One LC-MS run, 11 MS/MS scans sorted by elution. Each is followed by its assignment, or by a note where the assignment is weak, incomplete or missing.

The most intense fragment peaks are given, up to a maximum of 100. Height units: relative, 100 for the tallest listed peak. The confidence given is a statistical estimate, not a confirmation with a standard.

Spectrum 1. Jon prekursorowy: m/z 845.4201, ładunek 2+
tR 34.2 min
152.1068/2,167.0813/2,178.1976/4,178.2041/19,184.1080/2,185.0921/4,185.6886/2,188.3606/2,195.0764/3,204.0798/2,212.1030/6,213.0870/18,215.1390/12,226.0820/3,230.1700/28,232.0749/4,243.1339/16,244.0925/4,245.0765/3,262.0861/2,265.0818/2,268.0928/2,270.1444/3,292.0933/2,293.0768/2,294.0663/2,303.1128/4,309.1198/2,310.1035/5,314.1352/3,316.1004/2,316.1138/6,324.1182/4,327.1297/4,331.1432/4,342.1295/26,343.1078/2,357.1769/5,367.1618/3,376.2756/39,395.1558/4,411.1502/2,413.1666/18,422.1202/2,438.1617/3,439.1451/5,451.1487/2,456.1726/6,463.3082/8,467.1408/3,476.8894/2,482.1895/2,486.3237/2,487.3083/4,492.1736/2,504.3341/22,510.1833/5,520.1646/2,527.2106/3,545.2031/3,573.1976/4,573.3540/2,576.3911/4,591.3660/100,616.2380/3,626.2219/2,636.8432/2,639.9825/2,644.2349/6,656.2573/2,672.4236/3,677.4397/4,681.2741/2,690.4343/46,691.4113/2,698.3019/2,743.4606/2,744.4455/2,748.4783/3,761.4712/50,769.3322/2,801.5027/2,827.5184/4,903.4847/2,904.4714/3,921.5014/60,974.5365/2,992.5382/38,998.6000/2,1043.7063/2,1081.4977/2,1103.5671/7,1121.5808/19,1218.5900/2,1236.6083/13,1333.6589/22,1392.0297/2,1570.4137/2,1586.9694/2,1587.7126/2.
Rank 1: LENPDEAC[Carbamidomethyl]AVSQK[TMT6plex] (confident)
Precursor mass error: +0.8 ppm
Bonds covered: 11 of 12
Identified fragments:
y3: 591.3660
y6: 921.5014
y5: 761.4712
y4: 690.4343
y1: 376.2756
y7: 992.5382
whole tag: 230.1700
int. PDE: 342.1295
y2: 504.3341
y10: 1333.6589
y8: 1121.5808
int. PD: 213.0870
int. PDEA: 413.1666
b2: 243.1339
y9: 1236.6083
a2: 215.1390
y8-H2O: 1103.5671
int. ENPD: 456.1726
int. DEA: 316.1138
int. PDEAC[Carbamidomethyl]A: 644.2349
int. NP: 212.1030
b3: 357.1769
int. EN: 244.0925
int. PD-CO: 185.0921
int. PDEAC[Carbamidomethyl]: 573.1976
int. AC[Carbamidomethyl]: 232.0749
y2-NH3: 487.3083
int. C[Carbamidomethyl]AV: 331.1432
int. PDE-H2O: 324.1182
int. NPD: 327.1297
int. AC[Carbamidomethyl]A: 303.1128
int. EN-H2O: 226.0820
y6-NH3: 904.4714
y4-H2O: 672.4236
int. DE: 245.0765
y5-H2O: 743.4606
y3-H2O: 573.3540
y7-H2O: 974.5365
b6: 698.3019
int. NP-CO: 184.1080
y2-H2O: 486.3237
y9-H2O: 1218.5900
y6-H2O: 903.4847
y5-NH3: 744.4455
b6-NH3: 681.2741
b7: 769.3322
int. AC[Carbamidomethyl]-CO: 204.0798

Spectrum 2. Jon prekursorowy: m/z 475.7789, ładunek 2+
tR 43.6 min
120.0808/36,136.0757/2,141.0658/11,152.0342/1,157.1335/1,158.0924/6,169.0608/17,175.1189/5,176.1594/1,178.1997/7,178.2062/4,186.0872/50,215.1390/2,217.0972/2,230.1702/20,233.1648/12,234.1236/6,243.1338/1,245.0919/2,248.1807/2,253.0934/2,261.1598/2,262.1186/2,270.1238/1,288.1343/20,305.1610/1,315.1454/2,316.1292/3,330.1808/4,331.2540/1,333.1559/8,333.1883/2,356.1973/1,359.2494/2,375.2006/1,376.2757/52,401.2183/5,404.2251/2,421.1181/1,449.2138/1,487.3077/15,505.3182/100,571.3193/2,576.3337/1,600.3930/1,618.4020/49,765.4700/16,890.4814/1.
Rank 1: not identified

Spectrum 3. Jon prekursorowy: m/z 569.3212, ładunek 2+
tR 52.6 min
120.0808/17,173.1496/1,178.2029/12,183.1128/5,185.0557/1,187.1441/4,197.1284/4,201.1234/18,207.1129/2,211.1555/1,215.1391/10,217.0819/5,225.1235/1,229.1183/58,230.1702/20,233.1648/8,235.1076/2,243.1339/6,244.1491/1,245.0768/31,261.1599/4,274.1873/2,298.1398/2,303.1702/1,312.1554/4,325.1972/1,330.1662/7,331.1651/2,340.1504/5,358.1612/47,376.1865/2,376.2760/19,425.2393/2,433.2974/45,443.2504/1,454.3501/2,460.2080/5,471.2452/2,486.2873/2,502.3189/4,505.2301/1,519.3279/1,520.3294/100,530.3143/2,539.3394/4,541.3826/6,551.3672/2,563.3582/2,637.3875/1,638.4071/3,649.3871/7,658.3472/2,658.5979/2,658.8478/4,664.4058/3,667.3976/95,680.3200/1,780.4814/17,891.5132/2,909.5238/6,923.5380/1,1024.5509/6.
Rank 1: IDELFSGK[TMT6plex] (confident)
Precursor mass error: -0.2 ppm
Bonds covered: 7 of 7
Identified fragments:
y3: 520.3294
y4: 667.3976
b2: 229.1183
b3: 358.1612
y2: 433.2974
int. DE: 245.0768
whole tag: 230.1702
y1: 376.2760
a2: 201.1234
immonium F: 120.0808
y5: 780.4814
int. EL-CO: 215.1391
int. LF-CO: 233.1648
a3: 330.1662
y4-H2O: 649.3871
int. EL: 243.1339
y6: 909.5238
y7: 1024.5509
int. DE-CO: 217.0819
b3-H2O: 340.1504
int. LF: 261.1599
y3-H2O: 502.3189
y6-H2O: 891.5132
int. FS-CO: 207.1129
int. FS: 235.1076
b4: 471.2452
int. EL-H2O: 225.1235
a4: 443.2504
int. DELF: 505.2301
y4-H2O(2+): 325.1972

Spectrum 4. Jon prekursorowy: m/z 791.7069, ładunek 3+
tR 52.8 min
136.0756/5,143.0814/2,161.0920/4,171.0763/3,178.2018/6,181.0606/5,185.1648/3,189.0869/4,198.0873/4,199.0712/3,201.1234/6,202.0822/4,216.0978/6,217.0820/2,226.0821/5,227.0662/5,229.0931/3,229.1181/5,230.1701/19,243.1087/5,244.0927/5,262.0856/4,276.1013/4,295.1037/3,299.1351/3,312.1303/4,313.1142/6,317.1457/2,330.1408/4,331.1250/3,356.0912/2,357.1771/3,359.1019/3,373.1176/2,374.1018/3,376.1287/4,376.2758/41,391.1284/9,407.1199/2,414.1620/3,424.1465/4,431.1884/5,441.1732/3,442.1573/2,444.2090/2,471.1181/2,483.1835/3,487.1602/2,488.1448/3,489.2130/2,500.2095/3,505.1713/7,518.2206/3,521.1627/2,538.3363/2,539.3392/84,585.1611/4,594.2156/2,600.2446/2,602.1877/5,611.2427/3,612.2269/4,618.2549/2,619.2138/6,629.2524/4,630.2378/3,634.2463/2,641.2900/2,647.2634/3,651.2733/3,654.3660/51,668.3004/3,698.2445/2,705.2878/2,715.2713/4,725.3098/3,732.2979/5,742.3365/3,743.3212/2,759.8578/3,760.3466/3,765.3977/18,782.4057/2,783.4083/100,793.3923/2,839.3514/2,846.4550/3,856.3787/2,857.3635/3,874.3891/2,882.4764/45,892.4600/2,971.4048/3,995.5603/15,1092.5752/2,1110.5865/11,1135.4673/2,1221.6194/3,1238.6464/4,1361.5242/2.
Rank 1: TSQNSELNNM[Oxidation]QDLVEDYK[TMT6plex] (confident)
Precursor mass error: -0.7 ppm
Bonds covered: 15 of 17
Identified fragments:
y4: 783.4083
y2: 539.3392
y3: 654.3660
y5: 882.4764
y1: 376.2758
whole tag: 230.1701
y4-H2O: 765.3977
y6: 995.5603
y7: 1110.5865
int. M[Oxidation]QD: 391.1284
int. NM[Oxidation]QD: 505.1713
int. DL-CO: 201.1234
int. SQ: 216.0978
int. NSE-H2O: 313.1142
int. QD: 244.0927
immonium Y: 136.0756
int. DL: 229.1181
int. QN: 243.1087
b4: 431.1884
int. NM[Oxidation]: 262.0856
b2: 189.0869
b6-H2O: 629.2524
a2: 161.0920
int. NNM[Oxidation]: 376.1287
int. SQN-H2O: 312.1303
int. SQN: 330.1408
int. NS: 202.0822
int. M[Oxidation]Q: 276.1013
y8: 1238.6464
int. SQ-H2O: 198.0873
b6: 647.2634
b3-H2O: 299.1351
b5: 518.2206
int. SE-H2O: 199.0712
int. ELN: 357.1771
int. NSE: 331.1250
b4-NH3: 414.1620
b2-H2O: 171.0763
b5-H2O: 500.2095
b7-H2O: 742.3365
b9-NH3: 971.4048
b6-NH3: 630.2378
y8-NH3: 1221.6194
int. NN: 229.0931
b7: 760.3466
b8-NH3: 857.3635
int. SE: 217.0820
y7-H2O: 1092.5752
b7-NH3: 743.3212
int. LNNM[Oxidation]: 489.2130
b3: 317.1457
b12-NH3: 1361.5242
b10: 1135.4673
int. NSEL: 444.2090
b8: 874.3891
b8-H2O: 856.3787

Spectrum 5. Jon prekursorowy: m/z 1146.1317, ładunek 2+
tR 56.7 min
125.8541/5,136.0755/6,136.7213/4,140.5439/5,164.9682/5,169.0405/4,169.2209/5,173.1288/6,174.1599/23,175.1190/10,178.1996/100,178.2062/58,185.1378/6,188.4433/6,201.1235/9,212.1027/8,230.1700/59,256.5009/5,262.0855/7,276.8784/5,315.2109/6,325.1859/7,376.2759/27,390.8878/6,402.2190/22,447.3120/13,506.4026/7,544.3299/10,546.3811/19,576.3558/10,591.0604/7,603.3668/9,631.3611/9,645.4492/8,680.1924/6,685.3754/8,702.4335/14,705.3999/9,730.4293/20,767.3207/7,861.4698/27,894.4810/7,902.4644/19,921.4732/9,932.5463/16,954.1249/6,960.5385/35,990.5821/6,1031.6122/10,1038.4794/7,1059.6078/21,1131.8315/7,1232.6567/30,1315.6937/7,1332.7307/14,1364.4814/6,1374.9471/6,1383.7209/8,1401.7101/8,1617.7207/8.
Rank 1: K[TMT6plex]GESVMVVPTLSEEEAK[TMT6plex] (likely) or [TMT6plex]-KGESVMVVPTLSEEEAK[TMT6plex] (unlikely)
These differ only in where the modification sits.
Identified fragments, taking the likeliest candidate:
whole tag: 230.1700
b7: 960.5385
y9: 1232.6567
b6: 861.4698
y1: 376.2759
b8: 1059.6078
b5: 730.4293
a7: 932.5463
a5: 702.4335
y2: 447.3120
b3: 544.3299
y3: 576.3558
a8: 1031.6122
b4: 631.3611
a4: 603.3668
y4: 705.3999
y6: 921.4732

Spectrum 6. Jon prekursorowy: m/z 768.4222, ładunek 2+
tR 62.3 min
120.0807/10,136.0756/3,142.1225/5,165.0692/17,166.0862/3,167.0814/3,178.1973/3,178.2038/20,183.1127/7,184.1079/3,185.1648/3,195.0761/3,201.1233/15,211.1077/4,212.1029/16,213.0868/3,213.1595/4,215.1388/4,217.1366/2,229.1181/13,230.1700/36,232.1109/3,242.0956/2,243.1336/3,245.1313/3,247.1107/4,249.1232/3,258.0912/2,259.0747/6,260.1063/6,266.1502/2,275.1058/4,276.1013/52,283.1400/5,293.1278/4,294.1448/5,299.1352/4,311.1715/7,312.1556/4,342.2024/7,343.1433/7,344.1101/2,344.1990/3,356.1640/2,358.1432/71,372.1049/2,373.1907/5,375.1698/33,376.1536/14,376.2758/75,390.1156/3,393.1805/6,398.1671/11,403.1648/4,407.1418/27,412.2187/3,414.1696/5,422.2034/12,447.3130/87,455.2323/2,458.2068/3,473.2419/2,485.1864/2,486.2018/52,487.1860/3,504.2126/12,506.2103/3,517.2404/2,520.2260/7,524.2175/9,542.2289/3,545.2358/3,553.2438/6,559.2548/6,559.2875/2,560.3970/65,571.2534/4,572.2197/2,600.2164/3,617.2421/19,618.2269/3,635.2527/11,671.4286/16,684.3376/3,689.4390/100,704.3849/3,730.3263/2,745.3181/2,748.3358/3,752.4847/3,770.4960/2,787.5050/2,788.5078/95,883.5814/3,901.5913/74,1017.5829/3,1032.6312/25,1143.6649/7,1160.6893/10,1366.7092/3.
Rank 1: EVM[Oxidation]QMLVELAK[TMT6plex] (confident)
Precursor mass error: -0.2 ppm
Bonds covered: 9 of 10
Identified fragments:
y4: 689.4390
y5: 788.5078
y2: 447.3130
y1: 376.2758
y6: 901.5913
b3-H2O: 358.1432
y3: 560.3970
b4-H2O: 486.2018
int. M[Oxidation]Q: 276.1013
whole tag: 230.1700
int. VM[Oxidation]Q: 375.1698
int. M[Oxidation]QM: 407.1418
y7: 1032.6312
b5-H2O: 617.2421
y4-H2O: 671.4286
a2: 201.1233
b3: 376.1536
b2: 229.1181
b4: 504.2126
b5: 635.2527
y8: 1160.6893
y8-NH3: 1143.6649
int. M[Oxidation]QML: 520.2260
int. LVE: 342.2024
int. QM: 260.1063
int. QML: 373.1907
b5-CH4SO: 571.2534
int. LV: 213.1595
int. VM[Oxidation]: 247.1107
int. EL-CO: 215.1388
b3-CH4SO: 312.1556
b2-H2O: 211.1077
int. ML: 245.1313
b5-NH3: 618.2269
int. MLV: 344.1990
int. EL: 243.1336
y6-H2O: 883.5814
int. LV-CO: 185.1648
b6: 748.3358
b6-CH4SO: 684.3376
int. QM-CO: 232.1109
b4-NH3: 487.1860
int. VM[Oxidation]QM: 506.2103
int. ML-CO: 217.1366
b6-H2O: 730.3263
y5-H2O: 770.4960
int. MLVE: 473.2419

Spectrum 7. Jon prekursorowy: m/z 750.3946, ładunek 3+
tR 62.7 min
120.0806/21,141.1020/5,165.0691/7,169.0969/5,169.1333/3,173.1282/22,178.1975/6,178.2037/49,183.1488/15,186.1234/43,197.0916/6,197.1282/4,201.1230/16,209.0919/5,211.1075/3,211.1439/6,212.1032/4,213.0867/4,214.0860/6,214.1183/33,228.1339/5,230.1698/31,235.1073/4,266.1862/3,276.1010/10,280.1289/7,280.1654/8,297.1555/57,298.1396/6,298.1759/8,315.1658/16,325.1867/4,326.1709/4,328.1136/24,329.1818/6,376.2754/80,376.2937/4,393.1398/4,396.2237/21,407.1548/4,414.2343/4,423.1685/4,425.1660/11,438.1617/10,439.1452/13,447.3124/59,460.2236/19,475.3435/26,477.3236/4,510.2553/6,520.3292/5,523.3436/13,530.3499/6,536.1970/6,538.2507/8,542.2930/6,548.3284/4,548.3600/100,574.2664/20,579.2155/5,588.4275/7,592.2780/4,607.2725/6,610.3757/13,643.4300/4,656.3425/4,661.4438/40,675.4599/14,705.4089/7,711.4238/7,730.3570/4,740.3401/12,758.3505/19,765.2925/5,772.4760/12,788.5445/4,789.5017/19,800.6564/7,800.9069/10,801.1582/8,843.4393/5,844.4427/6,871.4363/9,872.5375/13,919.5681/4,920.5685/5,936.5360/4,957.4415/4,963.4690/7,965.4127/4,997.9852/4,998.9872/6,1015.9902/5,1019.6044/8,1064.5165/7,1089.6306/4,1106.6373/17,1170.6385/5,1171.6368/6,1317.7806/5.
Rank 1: NVTVQPDDPISFM[Oxidation]QLTAK[TMT6plex] (confident)
Precursor mass error: +0.3 ppm
Bonds covered: 11 of 17
Identified fragments:
y3: 548.3600
y1: 376.2754
y2: 447.3124
b3-H2O: 297.1555
a2: 186.1234
y4: 661.4438
b2: 214.1183
whole tag: 230.1698
int. PDD: 328.1136
int. VT-CO: 173.1282
immonium F: 120.0806
b4-H2O: 396.2237
y5: 789.5017
y8-CH4SO: 1106.6373
int. VT: 201.1230
b3: 315.1658
int. PI-CO: 183.1488
y6-CH4SO: 872.5375
y5-NH3: 772.4760
int. PDDP: 425.1660
int. M[Oxidation]Q: 276.1010
int. PDDPI: 538.2507
y7-CH4SO: 1019.6044
int. PIS-H2O: 280.1654
int. PIS: 298.1759
b2-NH3: 197.0916
int. PI: 211.1439
b3-NH3: 298.1396
int. TVQ: 329.1818
y3-H2O: 530.3499
y8 iso1: 1171.6368
b5: 542.2930
y8: 1170.6385
int. VQ: 228.1339
y4-H2O: 643.4300
b4: 414.2343
int. DPI: 326.1709
int. VQP: 325.1867
int. FM[Oxidation]Q: 423.1685
int. SF: 235.1073
int. PISFM[Oxidation]: 592.2780
int. PD: 213.0867
y6: 936.5360

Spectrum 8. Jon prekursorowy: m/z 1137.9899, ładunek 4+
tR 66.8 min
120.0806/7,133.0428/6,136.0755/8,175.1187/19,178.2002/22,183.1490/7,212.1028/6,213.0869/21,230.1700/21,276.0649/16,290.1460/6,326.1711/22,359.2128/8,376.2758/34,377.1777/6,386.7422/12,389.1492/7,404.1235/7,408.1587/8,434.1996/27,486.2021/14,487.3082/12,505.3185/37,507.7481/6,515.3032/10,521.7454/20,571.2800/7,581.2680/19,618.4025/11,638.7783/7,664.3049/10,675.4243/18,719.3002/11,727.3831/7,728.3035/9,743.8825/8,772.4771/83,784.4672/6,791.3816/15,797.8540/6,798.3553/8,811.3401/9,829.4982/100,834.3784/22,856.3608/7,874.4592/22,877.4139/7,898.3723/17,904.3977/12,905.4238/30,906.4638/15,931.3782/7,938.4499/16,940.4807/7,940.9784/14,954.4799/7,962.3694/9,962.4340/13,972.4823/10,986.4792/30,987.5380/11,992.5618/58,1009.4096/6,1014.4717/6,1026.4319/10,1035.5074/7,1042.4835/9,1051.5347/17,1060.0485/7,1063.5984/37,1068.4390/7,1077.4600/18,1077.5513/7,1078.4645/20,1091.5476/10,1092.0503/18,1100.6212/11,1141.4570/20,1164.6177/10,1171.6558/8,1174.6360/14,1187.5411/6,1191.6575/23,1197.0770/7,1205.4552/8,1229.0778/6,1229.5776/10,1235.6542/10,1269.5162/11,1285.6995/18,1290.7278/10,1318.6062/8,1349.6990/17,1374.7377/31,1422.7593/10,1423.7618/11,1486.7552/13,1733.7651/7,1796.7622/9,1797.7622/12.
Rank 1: [TMT6plex]-EGVM[Oxidation]EFLLANHPLDC[Carbamidomethyl]PIC[Carbamidomethyl]DQGGEC[Carbamidomethyl]DLQDQSMM[Dioxidation]FGSDR (possible) or [TMT6plex]-EGVM[Oxidation]EFLLANHPLDC[Carbamidomethyl]PIC[Carbamidomethyl]DQGGEC[Carbamidomethyl]DLQDQSM[Dioxidation]MFGSDR (possible)
These differ only in where the modification sits.
Identified fragments, taking the likeliest candidate:
b15(2+): 986.4792
y4: 434.1996
int. PLD: 326.1711
whole tag: 230.1700
y5: 581.2680
y1: 175.1187
b17(2+) iso1: 1092.0503
b10-CH4SO: 1285.6995
b7: 1051.5347
b10: 1349.6990
b6: 938.4499
b14(2+): 906.4638
b5: 791.3816
int. PLDC[Carbamidomethyl]: 486.2021
b11: 1486.7552
a3: 487.3082
b11-CH4SO iso1: 1423.7618
b8-CH4SO: 1100.6212
b7-CH4SO: 987.5380
b11-CH4SO: 1422.7593
b19(2+) iso1: 1229.5776
b17(2+): 1091.5476
b9: 1235.6542
b3: 515.3032
b8: 1164.6177
y8: 962.3694
y10: 1205.4552
b11(2+): 743.8825
b1: 359.2128
b9-CH4SO: 1171.6558
b5-CH4SO: 727.3831
int. C[Carbamidomethyl]DQ: 404.1235
immonium F: 120.0806
int. LDC[Carbamidomethyl]: 389.1492
y3: 377.1777
y34(4+): 1009.4096
immonium C(cam): 133.0428
b19(2+): 1229.0778
y2: 290.1460

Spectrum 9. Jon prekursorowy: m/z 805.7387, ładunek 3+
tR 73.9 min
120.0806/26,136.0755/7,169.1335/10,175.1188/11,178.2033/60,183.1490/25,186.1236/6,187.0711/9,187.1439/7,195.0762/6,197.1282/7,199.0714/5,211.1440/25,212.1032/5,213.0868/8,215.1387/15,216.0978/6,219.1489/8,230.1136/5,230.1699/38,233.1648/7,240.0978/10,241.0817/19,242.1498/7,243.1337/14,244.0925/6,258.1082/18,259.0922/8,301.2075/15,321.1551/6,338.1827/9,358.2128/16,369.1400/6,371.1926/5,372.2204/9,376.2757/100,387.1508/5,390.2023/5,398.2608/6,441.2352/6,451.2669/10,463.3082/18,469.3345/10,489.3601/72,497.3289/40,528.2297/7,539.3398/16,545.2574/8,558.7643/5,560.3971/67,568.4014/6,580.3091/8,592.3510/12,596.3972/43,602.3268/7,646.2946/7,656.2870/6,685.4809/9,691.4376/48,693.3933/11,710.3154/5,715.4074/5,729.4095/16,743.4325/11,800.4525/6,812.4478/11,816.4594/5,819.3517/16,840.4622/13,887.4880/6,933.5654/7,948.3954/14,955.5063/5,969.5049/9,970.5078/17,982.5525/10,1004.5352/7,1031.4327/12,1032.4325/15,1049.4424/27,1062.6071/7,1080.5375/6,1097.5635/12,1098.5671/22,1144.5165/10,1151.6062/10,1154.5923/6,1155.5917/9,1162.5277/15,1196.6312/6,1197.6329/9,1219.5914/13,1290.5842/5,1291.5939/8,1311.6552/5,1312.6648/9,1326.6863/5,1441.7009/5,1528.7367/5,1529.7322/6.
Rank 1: [TMT6plex]-APVVM[Oxidation]GSSEDVQEFLEIYR via the M+1 peak (possible)
Identified fragments:
b4: 596.3972
b3: 497.3289
whole tag: 230.1699
immonium F: 120.0806
y8 iso1: 1098.5671
y7 iso1: 970.5078
b1: 301.2075
y6: 840.4622
y8: 1097.5635
y1: 175.1188
b5: 743.4325
y5: 693.3933
y3: 451.2669
a3: 469.3345
y9 iso1: 1197.6329
y7: 969.5049
y2: 338.1827
b10-CH4SO iso1: 1155.5917
y10 iso1: 1312.6648
y4: 580.3091
immonium Y: 136.0755
b6: 800.4525
y8-NH3: 1080.5375
b7: 887.4880
a4: 568.4014
y9: 1196.6312
y2-NH3: 321.1551
b10-CH4SO: 1154.5923
b2: 398.2608
y10: 1311.6552
int. EFL: 390.2023

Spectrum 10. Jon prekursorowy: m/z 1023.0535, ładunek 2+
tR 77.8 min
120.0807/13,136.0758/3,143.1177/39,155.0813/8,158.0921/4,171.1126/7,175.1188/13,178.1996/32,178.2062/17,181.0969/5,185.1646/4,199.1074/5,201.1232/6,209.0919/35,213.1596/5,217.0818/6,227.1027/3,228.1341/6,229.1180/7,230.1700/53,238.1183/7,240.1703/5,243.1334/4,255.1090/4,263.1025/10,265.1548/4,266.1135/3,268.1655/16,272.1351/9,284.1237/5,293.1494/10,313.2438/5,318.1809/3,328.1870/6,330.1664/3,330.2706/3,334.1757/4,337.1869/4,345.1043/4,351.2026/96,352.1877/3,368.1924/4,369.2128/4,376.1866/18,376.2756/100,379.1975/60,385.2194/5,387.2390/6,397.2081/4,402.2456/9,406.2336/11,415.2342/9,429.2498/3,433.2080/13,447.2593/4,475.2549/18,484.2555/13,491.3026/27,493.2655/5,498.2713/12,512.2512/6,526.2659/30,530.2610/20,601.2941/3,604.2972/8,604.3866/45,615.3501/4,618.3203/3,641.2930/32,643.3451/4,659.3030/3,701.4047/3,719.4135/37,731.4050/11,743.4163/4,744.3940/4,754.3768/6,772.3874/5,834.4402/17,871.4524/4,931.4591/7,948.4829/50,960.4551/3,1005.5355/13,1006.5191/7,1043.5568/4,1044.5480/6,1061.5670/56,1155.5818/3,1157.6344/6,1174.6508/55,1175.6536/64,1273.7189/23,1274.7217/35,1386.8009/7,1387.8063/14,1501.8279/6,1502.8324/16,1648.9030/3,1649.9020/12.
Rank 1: EPGLFDLVIINDDLDK[TMT6plex] (confident)
Precursor mass error: -0.3 ppm
Bonds covered: 14 of 15
Identified fragments:
y1: 376.2756
y8 iso1: 1175.6536
b4-H2O: 379.1975
y7: 1061.5670
y8: 1174.6508
whole tag: 230.1700
y6: 948.4829
y3: 604.3866
int. GL-CO: 143.1177
y4: 719.4135
y9 iso1: 1274.7217
b2-H2O: 209.0919
b6-H2O: 641.2930
b5-H2O: 526.2659
y2: 491.3026
y9: 1273.7189
int. PGLFD: 530.2610
int. FDLV: 475.2549
int. LFD: 376.1866
y5: 834.4402
int. PGL: 268.1655
int. GLFD: 433.2080
immonium F: 120.0807
int. FD: 263.1025
int. PGLF: 415.2342
int. PG: 155.0813
y6-NH3: 931.4591
y10: 1386.8009
int. DL: 229.1180
int. GL: 171.1126
int. DL-CO: 201.1232
y11: 1501.8279
b7-H2O: 754.3768
int. DLV: 328.1870
y8-NH3: 1157.6344
y7-NH3: 1044.5480
int. IN: 228.1341
b3: 284.1237
b7: 772.3874
a2: 199.1074
int. LV: 213.1596
y7-H2O: 1043.5568
b4: 397.2081
int. PGLFDL: 643.3451
b8: 871.4524
a7: 744.3940
int. LV-CO: 185.1646
a4: 369.2128
int. NDD: 345.1043
b6: 659.3030
b2: 227.1027
b3-H2O: 266.1135
int. GLF: 318.1809
y4-H2O: 701.4047
y12: 1648.9030

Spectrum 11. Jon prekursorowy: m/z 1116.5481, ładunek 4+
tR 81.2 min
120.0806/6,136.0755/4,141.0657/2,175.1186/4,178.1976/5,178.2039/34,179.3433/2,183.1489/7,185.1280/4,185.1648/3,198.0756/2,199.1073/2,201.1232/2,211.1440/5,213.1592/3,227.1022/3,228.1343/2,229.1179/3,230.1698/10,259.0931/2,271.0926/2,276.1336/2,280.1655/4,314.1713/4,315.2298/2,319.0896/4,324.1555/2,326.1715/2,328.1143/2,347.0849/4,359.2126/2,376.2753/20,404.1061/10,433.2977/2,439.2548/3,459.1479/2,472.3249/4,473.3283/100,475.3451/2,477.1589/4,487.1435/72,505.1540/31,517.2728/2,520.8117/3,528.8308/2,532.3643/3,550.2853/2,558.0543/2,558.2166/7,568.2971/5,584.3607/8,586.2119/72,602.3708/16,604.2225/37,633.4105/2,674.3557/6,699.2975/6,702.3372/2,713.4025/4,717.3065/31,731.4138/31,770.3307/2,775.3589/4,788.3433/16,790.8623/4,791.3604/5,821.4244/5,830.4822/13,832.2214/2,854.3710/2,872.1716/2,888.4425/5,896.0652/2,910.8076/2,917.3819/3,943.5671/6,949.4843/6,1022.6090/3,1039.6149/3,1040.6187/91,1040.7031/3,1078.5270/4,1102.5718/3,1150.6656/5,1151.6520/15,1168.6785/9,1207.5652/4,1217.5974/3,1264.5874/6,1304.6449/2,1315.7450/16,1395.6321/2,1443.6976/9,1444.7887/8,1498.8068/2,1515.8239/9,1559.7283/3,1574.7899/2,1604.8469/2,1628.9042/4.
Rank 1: [TMT6plex]-EVSEFQEEGMNAINLPLSPISFELDPEDTLLEENEVR via the M+1 peak (probable)
Bonds covered: 15 of 36
Identified fragments:
whole tag: 230.1698
y12: 1443.6976
b4: 674.3557
b6: 949.4843
immonium F: 120.0806
b9: 1264.5874
b5: 821.4244
y7: 888.4425
b8: 1207.5652
b7: 1078.5270
y6: 775.3589
y1: 175.1186
y10: 1217.5974
y9: 1102.5718
b10: 1395.6321
b1: 359.2126
y4: 517.2728

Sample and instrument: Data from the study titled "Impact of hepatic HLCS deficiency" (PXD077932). Organism of origin: Mus musculus. Sample details: run type: fraction series; material: liver; genotype: Hlcs floxed; time: 24 h fasted; tmt mix: eGFP-injected control and iCre-injected Hlcs liver knockout; fraction: 15. Proteins were proteolysed with trypsin. Spectra from Orbitrap Fusion Lumos, fragmentation method HCD.